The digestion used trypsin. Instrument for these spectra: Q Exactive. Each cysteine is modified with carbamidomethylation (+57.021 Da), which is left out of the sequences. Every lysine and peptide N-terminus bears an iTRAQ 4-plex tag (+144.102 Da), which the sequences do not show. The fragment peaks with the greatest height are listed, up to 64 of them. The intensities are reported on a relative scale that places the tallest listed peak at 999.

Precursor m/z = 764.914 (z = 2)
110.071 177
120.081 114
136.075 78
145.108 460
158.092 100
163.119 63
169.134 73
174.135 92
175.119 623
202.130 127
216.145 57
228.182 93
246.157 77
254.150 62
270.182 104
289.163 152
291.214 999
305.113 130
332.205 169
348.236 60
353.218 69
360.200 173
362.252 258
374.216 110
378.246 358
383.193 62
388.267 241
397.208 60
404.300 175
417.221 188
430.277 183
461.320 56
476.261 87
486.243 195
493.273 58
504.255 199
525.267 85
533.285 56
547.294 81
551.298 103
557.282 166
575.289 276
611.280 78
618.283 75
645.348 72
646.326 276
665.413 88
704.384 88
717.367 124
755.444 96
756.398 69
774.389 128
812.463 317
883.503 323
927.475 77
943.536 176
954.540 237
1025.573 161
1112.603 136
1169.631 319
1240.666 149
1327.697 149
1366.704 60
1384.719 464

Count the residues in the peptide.
Residue count: 16.

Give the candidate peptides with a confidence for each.
GSAGSAAAGPVEAAIR
Certainty: 99%
Close rivals: none found

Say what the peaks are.
145.108 = cleaved tag, 158.092 = y1-NH3, 174.135 = a1, 175.119 = y1, 202.130 = b1, 254.150 = GPV internal, 289.163 = b2, 332.205 = a3, 360.200 = b3, 383.193 = GPVE internal, 397.208 = PVEA internal, 417.221 = b4, 430.277 = y4, 476.261 = a5, 486.243 = b5-H2O, 504.255 = b5, 547.294 = a6, 557.282 = b6-H2O, 575.289 = b6, 646.326 = b7, 717.367 = b8, 755.444 = y7, 756.398 = precursor-NH3++, 774.389 = b9, 812.463 = y8, 883.503 = y9, 954.540 = y10, 1025.573 = y11, 1112.603 = y12, 1169.631 = y13, 1240.666 = y14, 1327.697 = y15